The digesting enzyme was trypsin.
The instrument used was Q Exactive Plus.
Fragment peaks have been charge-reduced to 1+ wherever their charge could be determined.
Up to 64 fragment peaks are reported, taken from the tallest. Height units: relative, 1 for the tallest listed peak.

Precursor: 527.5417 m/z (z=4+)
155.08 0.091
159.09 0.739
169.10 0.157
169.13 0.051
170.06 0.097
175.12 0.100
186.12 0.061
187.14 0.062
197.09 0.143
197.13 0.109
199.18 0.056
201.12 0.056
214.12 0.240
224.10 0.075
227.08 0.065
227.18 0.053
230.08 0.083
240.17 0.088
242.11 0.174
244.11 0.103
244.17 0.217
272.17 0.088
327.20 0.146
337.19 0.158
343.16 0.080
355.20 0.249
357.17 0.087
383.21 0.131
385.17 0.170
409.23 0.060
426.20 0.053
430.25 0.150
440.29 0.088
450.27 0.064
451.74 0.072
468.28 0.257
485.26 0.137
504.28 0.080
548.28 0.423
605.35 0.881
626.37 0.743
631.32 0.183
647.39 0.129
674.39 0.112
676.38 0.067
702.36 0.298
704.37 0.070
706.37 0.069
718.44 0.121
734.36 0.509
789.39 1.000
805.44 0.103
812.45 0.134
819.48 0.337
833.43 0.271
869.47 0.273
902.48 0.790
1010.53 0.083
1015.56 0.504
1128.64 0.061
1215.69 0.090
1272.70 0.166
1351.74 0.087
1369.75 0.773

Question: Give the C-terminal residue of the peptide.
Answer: Arginine, i.e. R.

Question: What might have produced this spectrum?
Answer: RLYDWVLDNITIPVHPR - 0.99

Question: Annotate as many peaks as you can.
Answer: {"y5": 605.35, "immonium W": 159.09, "b5": 734.36, "b4": 548.28, "y7": 819.48, "b6": 833.43, "y6": 718.44, "a6": 805.44, "y1": 175.12, "y2": 272.17, "LDN internal": 343.16, "a5": 706.37, "y3": 409.23}

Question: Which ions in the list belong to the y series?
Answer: y1, y2, y3, y5, y6 and y7.

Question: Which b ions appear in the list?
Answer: b4, b5 and b6.